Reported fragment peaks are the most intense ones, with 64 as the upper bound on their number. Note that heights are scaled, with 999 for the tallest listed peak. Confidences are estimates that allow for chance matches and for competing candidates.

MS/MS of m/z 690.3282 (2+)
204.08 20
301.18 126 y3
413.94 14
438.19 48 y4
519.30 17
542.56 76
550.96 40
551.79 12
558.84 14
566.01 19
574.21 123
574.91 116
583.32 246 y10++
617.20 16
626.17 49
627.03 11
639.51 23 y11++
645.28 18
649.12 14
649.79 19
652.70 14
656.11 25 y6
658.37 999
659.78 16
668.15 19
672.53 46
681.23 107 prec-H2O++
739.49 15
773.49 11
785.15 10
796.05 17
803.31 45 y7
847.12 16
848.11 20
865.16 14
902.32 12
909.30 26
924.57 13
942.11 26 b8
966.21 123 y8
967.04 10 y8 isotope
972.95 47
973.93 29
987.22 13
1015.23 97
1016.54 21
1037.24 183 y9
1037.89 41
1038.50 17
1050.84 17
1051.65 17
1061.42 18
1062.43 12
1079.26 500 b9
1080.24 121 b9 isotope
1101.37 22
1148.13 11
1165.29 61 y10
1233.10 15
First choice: TLQAYM(ox)M(ox)AHPGK [0.99]
Monoisotopic mass: 1378.6373 Da
From protein: 1,4-alpha-glucan branching enzyme GlgB (glgB, A0A2T5IN37)

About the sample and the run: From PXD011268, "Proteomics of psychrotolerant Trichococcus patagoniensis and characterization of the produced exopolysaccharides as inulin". Origin (species): Trichococcus patagoniensis. Experimental condition: strain: DSM 18806T; material: cells; treatment: growth at 30 °C; extract: French press lysate, in-gel tryptic digest; fraction: gel slice a. The digestion used trypsin. Spectra were recorded on LTQ Orbitrap using CID fragmentation. The fragment scans are low resolution (about ±0.5 m/z).